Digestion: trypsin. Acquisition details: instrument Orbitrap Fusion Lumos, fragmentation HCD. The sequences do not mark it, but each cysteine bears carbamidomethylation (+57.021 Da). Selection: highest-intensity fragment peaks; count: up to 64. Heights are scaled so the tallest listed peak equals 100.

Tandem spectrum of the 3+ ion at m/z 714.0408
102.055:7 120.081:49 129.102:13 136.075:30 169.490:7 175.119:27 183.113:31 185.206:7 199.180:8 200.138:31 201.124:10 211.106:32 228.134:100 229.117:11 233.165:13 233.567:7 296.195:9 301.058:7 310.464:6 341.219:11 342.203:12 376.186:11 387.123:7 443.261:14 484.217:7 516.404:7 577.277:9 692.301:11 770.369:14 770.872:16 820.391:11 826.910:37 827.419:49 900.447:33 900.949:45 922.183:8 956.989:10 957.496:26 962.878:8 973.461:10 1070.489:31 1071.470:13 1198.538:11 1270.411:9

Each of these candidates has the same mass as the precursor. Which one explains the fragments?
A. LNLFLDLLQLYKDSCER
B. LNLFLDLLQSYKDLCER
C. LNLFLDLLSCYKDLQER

Choice B, LNLFLDLLQSYKDLCER.

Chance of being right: 99%
Annotation: Imm-E at 102.055; Imm-F at 120.081; Imm-Y at 136.075; y1 at 175.119; a2 at 200.138; internal LD-CO at 201.124; b2-NH3 at 211.106; b2 at 228.134; internal LD at 229.117; b3 at 341.219; internal LDL at 342.203; internal FLD at 376.186; y4 at 577.277; y5 at 692.301; y12^2 at 770.369; y12^2 isotope at 770.872; y6 at 820.391; y13^2 at 826.910; y13^2 isotope at 827.419; y14^2 at 900.447; y14^2 isotope at 900.949; y15^2 at 956.989; y8 at 1070.489; y9 at 1198.538